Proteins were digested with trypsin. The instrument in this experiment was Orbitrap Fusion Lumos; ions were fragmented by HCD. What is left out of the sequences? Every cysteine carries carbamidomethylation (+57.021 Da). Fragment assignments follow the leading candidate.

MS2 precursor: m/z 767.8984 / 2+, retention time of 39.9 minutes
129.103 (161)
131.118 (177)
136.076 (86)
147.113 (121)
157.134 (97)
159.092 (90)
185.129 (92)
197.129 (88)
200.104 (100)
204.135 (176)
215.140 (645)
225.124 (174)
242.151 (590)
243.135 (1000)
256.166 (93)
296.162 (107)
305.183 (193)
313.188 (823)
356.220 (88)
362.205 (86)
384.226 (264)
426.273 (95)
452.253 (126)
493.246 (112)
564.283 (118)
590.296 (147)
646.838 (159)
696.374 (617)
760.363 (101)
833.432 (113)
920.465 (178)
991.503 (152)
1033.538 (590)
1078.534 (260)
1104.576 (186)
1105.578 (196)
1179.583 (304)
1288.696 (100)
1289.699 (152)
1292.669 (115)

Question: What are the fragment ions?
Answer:
147.113 y1 +K
204.135 y2 +G
305.183 y3 +T
452.253 y4 +F
696.374 y6 +PF
833.432 y7 +H
920.465 y8 +S
991.503 y9 +A
1078.534 y10 +S
1179.583 y11 +T
590.296 y11 2+
1292.669 y12 +I
646.838 y12 2+
243.135 b2 +LE
356.220 b3 +I
129.103 y1-H2O
225.124 b2-H2O
215.140 a2
493.246 internal-PFFT

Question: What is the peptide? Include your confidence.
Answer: LEITSASHPFFTGK
Certainty: 0.99

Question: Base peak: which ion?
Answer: That's b2 at m/z 243.135, in other words the first 2 residues (LE), charge 1+.

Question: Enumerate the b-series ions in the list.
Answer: b2 and b3.

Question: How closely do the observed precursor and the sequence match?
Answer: The m/z should be 767.8986 in theory, so the error is -0.3 ppm.

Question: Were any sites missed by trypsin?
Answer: Missed sites: 0.